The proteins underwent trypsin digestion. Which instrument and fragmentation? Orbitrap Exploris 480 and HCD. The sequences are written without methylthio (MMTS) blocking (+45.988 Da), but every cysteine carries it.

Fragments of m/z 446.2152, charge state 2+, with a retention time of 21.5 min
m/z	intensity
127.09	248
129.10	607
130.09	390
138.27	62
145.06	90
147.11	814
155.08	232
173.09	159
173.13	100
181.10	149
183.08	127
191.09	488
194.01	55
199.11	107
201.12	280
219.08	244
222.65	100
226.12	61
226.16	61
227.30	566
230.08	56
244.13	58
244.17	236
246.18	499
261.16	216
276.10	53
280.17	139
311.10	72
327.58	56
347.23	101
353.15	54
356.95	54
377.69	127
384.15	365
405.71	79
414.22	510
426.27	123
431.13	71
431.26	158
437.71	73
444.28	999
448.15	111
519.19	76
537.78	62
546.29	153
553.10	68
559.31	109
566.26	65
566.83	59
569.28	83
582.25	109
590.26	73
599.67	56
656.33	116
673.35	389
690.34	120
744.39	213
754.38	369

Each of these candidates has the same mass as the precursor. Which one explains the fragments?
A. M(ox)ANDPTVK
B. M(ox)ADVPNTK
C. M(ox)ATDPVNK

Pick A, M(ox)ANDPTVK. Matched b and y ions stand at 10 for A, 4 for B and 5 for C.

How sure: 99%
Annotation:
y4: 444.28
y1: 147.11
y1-H2O: 129.10
parent-CH4SO²⁺: 414.22
y2: 246.18
a2: 191.09
y1-NH3: 130.09
y6: 673.35
b4-CH4SO: 384.15
int(TV): 201.12
b2: 219.08
b2-CH4SO: 155.08
y7: 744.39
int(PT-H2O): 181.10
y4-H2O: 426.27
y6-NH3: 656.33
b4: 448.15
y5: 559.31
b6-CH4SO: 582.25
int(PT): 199.11
y3: 347.23
y4²⁺: 222.65
int(TV-CO): 173.13
parent-NH3²⁺: 437.71
b4-NH3: 431.13
int(ND): 230.08